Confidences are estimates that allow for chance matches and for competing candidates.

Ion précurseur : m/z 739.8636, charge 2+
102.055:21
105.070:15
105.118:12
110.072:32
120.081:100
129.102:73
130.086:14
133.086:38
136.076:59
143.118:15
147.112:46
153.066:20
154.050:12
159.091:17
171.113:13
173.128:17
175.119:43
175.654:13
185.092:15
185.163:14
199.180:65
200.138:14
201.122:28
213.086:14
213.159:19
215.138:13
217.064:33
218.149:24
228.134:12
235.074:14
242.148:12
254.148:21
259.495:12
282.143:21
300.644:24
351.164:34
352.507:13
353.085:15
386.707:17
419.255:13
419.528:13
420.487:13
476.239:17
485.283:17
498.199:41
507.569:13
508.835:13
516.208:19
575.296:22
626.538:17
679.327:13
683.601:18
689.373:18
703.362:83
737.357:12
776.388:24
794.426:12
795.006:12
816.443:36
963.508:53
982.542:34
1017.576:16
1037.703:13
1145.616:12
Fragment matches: 147.112 y(1)+ | 218.149 y(2)+ | 476.239 y(4)+ | 575.296 y(5)+ | 703.362 y(7)+ | 816.443 y(8)+ | 963.508 y(9)+ | 282.143 b(3)+ | 516.208 b(5)+ | 129.102 y(1)-H2O+ | 130.086 y(1)-NH3+ | 200.138 y(2)-H2O+ | 201.122 y(2)-NH3+ | 351.164 b(4)-H2O+ | 498.199 b(5)-H2O+ | 254.148 a(3)+ | 228.134 internal-GAV | 242.148 internal-LGA | 102.055 imm(E) | 120.081 imm(F)
First choice: [-17.0265]-QAVSM[+15.9949]FLGAVEEAK, very strong, 99%
Formula: C65H103N15O22S; Mass error: +0.2 ppm; Backbone bonds with an ion: 8 of 13; From protein: Alpha-aminoadipic semialdehyde dehydrogenase (ALDH7A1, P49419); Protein positions: 376-389; Organism: Homo sapiens; Precursor neutral mass: 1477.713 Da

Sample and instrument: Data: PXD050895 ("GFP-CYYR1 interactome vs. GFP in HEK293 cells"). Species of origin: Homo sapiens. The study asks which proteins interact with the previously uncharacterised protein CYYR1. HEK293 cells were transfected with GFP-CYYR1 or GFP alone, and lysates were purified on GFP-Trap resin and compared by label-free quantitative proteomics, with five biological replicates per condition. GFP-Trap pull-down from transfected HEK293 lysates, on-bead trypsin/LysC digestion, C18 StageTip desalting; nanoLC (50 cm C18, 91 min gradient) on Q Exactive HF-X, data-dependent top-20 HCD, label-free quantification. The sample: strain: HEK293; material: cell lysate; extract: GFP-Trap affinity pull-down. The protein sample was treated with trypsin for digestion. Instrument: Q Exactive HF-X; fragmentation: HCD.